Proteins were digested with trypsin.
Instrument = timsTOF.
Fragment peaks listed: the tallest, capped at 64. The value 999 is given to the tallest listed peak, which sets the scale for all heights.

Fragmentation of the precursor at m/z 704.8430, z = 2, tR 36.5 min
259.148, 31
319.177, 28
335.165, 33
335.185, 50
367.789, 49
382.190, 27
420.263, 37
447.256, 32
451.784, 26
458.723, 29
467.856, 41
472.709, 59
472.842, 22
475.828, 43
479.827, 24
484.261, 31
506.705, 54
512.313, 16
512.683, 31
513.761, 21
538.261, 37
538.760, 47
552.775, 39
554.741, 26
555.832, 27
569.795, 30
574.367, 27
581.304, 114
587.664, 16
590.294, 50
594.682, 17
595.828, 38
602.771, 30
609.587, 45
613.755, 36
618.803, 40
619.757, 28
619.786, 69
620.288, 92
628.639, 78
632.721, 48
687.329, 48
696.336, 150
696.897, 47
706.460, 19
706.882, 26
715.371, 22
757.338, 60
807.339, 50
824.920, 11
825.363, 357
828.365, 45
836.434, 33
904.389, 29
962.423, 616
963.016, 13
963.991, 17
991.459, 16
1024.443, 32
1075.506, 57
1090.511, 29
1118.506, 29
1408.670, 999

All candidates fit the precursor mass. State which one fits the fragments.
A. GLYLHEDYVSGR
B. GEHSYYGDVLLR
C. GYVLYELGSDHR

(A)

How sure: 99%
Identified fragments:
1408.67  precursor
962.42  y8
825.36  y7
696.34  y6
581.30  y5
620.29  y10++ 13C
619.79  y10++
472.71  y8-H2O++
1075.51  y9
538.76  y9++ 13C
538.26  y9++
447.26  b4
1090.51  b9
319.18  y3
991.46  b8